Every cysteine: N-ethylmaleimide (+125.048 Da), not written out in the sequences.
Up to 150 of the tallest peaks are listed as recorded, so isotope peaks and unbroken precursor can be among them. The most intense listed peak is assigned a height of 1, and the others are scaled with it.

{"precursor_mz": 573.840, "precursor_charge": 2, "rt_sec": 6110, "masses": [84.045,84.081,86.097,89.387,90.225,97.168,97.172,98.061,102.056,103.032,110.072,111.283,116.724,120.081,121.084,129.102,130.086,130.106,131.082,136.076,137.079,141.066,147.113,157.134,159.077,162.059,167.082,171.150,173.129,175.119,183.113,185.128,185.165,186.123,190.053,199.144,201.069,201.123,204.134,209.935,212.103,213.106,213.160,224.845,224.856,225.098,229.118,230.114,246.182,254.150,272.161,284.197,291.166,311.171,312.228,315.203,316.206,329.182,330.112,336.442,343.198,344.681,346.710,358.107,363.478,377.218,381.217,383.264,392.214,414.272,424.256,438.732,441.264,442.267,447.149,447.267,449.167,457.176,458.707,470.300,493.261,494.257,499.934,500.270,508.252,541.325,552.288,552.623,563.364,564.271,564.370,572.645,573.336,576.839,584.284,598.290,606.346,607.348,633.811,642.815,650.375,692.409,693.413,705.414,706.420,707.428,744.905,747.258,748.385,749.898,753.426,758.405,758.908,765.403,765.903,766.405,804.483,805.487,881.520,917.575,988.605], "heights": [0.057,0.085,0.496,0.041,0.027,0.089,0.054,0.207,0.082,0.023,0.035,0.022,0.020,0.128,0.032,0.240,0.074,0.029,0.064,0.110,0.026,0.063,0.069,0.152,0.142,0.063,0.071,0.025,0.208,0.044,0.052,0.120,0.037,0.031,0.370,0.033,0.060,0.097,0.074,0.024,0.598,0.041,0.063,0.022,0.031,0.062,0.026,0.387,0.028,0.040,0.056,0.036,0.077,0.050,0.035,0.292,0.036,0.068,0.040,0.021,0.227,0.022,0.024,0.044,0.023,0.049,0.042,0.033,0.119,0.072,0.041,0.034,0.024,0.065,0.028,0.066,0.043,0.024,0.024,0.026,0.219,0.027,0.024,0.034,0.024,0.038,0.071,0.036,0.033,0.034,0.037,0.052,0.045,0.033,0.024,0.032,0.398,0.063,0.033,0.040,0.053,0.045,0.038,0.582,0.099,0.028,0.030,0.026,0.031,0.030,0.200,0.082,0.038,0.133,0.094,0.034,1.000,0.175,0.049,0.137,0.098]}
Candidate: ASAIVVITTSGK
How sure: confident
Formula: C50H91N13O17
Calculated mass: 1145.6656 Da
Protein's organism: Drosophila melanogaster
Observed mass: 1145.665 Da
Residues the ladder does not order: A1-S2
Assignments: 84.081 (immonium K-NH3); 86.097 (immonium L/I); 129.102 (y1-H2O); 130.086 (y1-NH3); 130.106 (y1-H2O isotope); 131.082 (a2); 141.066 (b2-H2O); 147.113 (y1); 157.134 (internal-AI-CO); 159.077 (b2); 171.150 (internal-VV-CO); 185.128 (internal-AI); 185.165 (internal-IV-CO); 186.123 (y2-H2O); 199.144 (internal-VV); 204.134 (y2); 212.103 (b3-H2O); 213.106 (b3-H2O isotope); 213.160 (internal-IV); 230.114 (b3); 254.150 (internal-SAI-H2O); 272.161 (internal-SAI); 284.197 (internal-AIV); 291.166 (y3); 312.228 (internal-IVV); 315.203 (a4); 316.206 (a4 isotope); 343.198 (b4); 383.264 (internal-AIVV); 392.214 (y4); 414.272 (a5); 424.256 (b5-H2O); 442.267 (b5); 493.261 (y5); 606.346 (y6); 607.348 (y6 isotope); 705.414 (y7); 706.420 (y7 isotope); 707.428 (y7 2nd isotope); 804.483 (y8); 805.487 (y8 isotope); 917.575 (y9); 988.605 (y10)

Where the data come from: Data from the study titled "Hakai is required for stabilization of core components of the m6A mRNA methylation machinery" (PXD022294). Material from Drosophila melanogaster was analysed. Recorded for this sample: strain: S2R+; material: cells; genotype: control knockdown (lacZ dsRNA). Digestion was done with trypsin. Instrument: Q Exactive Plus (fragmentation by HCD).